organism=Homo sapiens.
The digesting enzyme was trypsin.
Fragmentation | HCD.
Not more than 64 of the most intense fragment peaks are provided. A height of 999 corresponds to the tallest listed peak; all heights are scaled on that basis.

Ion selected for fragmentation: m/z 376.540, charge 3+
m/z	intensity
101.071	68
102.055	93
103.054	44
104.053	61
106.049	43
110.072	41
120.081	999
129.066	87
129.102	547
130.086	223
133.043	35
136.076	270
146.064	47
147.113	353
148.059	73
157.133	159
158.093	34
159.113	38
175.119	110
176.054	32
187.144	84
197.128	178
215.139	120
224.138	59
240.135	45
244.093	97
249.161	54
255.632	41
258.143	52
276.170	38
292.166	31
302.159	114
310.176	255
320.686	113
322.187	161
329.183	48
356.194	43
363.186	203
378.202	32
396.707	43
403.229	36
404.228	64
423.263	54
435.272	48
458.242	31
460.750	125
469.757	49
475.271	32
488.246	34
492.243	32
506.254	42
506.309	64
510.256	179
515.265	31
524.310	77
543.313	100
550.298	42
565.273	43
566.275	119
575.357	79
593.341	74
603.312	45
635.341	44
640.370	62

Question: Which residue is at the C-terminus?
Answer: Lysine, K.

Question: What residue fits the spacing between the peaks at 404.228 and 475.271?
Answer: The distance between the peaks is 71.043, which fits the residue mass of alanine (A), 71.037.

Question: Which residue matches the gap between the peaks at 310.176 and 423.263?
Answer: Gap: 113.087 | Match: leucine or isoleucine (L/I) | Residue mass: 113.084

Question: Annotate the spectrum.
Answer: y1 (147.113), y2 (310.176), y3 (423.263), y4 (524.310), b2 (276.170), b3 (404.228), b4 (475.271), y1-H2O (129.102), y1-NH3 (130.086), y2-H2O (292.166), y5-H2O (635.341), b4-NH3 (458.242), internal TLY (378.202), Q immonium (101.071), E immonium (102.055), F immonium (120.081), Y immonium (136.076)

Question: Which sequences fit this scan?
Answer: FKQAETLYK
How sure: high

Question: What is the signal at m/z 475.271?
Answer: m/z 475.271 is identified as b4, representing the first 4 residues (FKQA), charge 1+.